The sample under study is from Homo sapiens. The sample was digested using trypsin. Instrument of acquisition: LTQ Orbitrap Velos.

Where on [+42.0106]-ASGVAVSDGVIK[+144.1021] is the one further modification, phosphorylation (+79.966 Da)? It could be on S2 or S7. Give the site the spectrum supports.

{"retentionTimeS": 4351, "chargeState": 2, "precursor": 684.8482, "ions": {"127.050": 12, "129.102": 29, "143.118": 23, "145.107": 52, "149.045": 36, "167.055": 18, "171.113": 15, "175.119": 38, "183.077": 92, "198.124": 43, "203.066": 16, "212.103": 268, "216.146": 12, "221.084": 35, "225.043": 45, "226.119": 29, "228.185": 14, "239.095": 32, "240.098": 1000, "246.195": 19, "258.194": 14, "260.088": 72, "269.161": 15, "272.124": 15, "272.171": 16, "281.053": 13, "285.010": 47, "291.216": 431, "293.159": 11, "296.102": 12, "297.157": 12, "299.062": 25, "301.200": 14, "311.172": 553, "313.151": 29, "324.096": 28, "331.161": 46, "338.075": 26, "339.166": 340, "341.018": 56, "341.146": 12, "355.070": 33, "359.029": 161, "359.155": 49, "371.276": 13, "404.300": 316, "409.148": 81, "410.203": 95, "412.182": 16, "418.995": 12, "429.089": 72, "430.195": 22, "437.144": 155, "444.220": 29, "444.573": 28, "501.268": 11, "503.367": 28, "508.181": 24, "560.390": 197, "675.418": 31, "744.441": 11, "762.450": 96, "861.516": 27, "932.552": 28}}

Site assignment: S2 ([+42.0106]-AS[+79.9663]GVAVSDGVIK[+144.1021]). A fit to b4 at 437.144, y6 at 762.450 and y8 at 932.552 is obtained with S2 and not with S7.

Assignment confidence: 0.99
Assignments: int(VA-CO) 143.12 | tag ion 145.11 | int(VA) 171.11 | b2-H3PO4 183.08 | int(SD) 203.07 | b3-H3PO4 240.10 | int(SDG) 260.09 | int(DGV) 272.12 | b2 281.05 | y1 291.22 | int(S[+79.9663]GV) 324.10 | b3 338.08 | b4-H3PO4 339.17 | int(VSDG) 359.16 | y2 404.30 | a4 409.15 | b5-H3PO4 410.20 | b4 437.14 | y3 503.37 | b5 508.18 | y4 560.39 | y5 675.42 | y6-H2O 744.44 | y6 762.45 | y7 861.52 | y8 932.55